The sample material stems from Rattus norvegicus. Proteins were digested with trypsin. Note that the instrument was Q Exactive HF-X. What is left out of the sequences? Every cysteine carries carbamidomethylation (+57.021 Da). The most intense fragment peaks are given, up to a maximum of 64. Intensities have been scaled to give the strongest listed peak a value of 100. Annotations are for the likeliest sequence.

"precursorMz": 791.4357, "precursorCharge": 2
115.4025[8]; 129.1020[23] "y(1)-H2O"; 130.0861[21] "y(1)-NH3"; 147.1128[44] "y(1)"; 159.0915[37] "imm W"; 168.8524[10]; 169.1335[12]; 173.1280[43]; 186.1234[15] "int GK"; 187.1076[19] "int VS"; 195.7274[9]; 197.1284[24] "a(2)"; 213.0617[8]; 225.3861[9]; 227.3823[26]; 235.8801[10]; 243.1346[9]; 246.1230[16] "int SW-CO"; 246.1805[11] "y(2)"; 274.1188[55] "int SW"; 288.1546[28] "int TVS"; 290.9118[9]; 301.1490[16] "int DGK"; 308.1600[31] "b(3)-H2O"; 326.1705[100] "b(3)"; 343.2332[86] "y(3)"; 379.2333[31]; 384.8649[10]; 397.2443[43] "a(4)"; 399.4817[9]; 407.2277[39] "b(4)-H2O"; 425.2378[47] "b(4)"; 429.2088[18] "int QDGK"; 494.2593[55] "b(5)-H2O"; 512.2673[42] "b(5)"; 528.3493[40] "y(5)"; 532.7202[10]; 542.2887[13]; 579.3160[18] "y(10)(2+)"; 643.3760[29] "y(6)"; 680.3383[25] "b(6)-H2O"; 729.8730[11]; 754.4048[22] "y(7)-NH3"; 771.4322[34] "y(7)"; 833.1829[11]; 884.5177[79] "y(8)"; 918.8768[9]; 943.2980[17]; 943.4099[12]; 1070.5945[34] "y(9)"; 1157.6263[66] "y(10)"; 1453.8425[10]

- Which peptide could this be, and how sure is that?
  * [-17.0265]-QITVSWLQDGKPVK	99%

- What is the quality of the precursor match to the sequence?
  Calculated m/z: 791.4354; error: +0.4 ppm.

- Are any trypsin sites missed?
  None.

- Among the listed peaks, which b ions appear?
  b3, b4 and b5.

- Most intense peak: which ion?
  Peak at m/z 326.1705, assigned b(3): the first 3 residues (QIT), charge 1+.